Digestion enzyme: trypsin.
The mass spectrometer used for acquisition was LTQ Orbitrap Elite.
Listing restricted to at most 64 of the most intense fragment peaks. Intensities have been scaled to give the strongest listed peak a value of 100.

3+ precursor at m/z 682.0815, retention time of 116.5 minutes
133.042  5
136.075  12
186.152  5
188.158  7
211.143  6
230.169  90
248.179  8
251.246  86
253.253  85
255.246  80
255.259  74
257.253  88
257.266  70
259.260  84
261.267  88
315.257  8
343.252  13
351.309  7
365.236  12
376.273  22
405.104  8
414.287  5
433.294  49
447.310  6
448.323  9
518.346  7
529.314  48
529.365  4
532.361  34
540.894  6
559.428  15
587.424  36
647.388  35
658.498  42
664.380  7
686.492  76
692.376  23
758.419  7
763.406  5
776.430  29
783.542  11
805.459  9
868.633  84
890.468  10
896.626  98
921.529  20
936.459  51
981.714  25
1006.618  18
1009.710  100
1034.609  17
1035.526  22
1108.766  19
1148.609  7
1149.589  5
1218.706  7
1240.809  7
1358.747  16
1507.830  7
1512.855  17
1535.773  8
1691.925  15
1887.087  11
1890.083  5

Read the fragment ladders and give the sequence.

Precursor: m/z 682.0815; charge: 3+; neutral mass: 2043.223 Da.

The y-ion series, read from the C-terminus, with a start of 19.018 (water plus a proton):
y1 376.273: +357.255 = K(+229.16)
y2 433.294: +57.021 = G
y3 532.361: +99.067 = V
y4 647.388: +115.027 = D
y5 776.430: +129.042 = E
y6 936.459: +160.029 = C(+57.02)
y7 1035.526: +99.067 = V
y8 1148.609: +113.083 = L/I
y10 1358.747: +210.138 = a gap that fits L/I + P (order open)
How far from the last y ion to MH+? 685.48 = a gap that fits K(+229.16) + V, after taking off the terminal +229.16 (order open)

b series, read from the N-terminus, starting from a proton (1.007):
b1 587.424: +586.417 = K(+229.16) with the terminal +229.16
b2 686.492: +99.068 = V
b3 783.542: +97.050 = P
b4 896.626: +113.084 = L/I
b5 1009.710: +113.084 = L/I

Peptide matched to the spectrum: [TMT6plex]-K[TMT6plex]VPILVC[Carbamidomethyl]EDVGK[TMT6plex], computed mass 2043.237 Da. Telling L from I takes more than these masses.

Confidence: 99%
Interpreted peaks:
y(1) 376.273
y(2) 433.294
y(3) 532.361
y(4) 647.388
y(5) 776.430
y(6) 936.459
y(7) 1035.526
y(8) 1148.609
y(10) 1358.747
b(1) 587.424
b(2) 686.492
b(3) 783.542
b(4) 896.626
b(5) 1009.710
y(5)-H2O 758.419
a(1) 559.428
a(2) 658.498
a(4) 868.633
a(5) 981.714
internal C[Carbamidomethyl]ED 405.104
imm(C(cam)) 133.042
cleaved tag 230.169